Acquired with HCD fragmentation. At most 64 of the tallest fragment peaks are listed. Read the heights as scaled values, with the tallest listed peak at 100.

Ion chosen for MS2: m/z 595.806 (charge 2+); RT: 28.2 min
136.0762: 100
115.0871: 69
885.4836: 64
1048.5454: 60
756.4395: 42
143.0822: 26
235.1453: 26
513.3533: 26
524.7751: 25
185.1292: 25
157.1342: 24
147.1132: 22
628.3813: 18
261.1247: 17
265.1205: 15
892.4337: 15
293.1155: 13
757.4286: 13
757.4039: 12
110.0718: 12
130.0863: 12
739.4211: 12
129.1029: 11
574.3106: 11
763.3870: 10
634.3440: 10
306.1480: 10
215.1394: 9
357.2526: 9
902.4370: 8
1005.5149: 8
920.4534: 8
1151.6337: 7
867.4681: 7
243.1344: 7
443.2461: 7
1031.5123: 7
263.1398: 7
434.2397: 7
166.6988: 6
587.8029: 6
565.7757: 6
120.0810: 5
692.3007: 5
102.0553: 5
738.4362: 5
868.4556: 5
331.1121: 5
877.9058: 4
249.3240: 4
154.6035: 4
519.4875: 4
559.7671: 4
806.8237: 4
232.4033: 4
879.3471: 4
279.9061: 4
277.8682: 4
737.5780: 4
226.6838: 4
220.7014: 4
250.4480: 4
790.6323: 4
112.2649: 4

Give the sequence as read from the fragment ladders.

Precursor at m/z 595.806 and 2+, hence neutral mass 1189.597 Da.

y ions, from the C-terminus, starting at water plus a proton (19.018):
y1 147.1132: +128.0954 = K
y3 357.2526: +210.1394 = maybe L/I + P; order not shown
y4 513.3533: +156.1007 = R
y5 628.3813: +115.0280 = D
y6 756.4395: +128.0582 = Q
y7 885.4836: +129.0441 = E
y8 1048.5454: +163.0618 = Y
Subtract the last y ion from the whole peptide (MH+): 142.06 = maybe A + A

Start at 1.007 (a proton) and follow the b series from the N-terminus:
b? 143.0822: +142.0749 = maybe A + A
b? 306.1480: +163.0658 = Y

That gives [gap 142.0749]YEQDR[gap 210.1394]K; these steps do not settle the rest.

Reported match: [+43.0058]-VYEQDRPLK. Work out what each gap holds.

Gap 142.0749 -> [+43.0058]-V (142.074)
Gap 210.1394 -> PL (210.137)
Peptide mass: 1189.609 Da (calculated).

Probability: 90%
Identified fragments: 147.1132: y1; 357.2526: y3; 513.3533: y4; 628.3813: y5; 756.4395: y6; 885.4836: y7; 443.2461: y7^2+; 1048.5454: y8; 524.7751: y8^2+; 143.0822: b1; 306.1480: b2; 129.1029: y1-18; 130.0863: y1-17; 738.4362: y6-18; 739.4211: y6-17; 867.4681: y7-18; 868.4556: y7-17; 434.2397: y7-18^2+; 1031.5123: y8-17; 115.0871: a1; 265.1205: internal YE-28; 293.1155: internal YE; 102.0553: imm(E); 136.0762: imm(Y)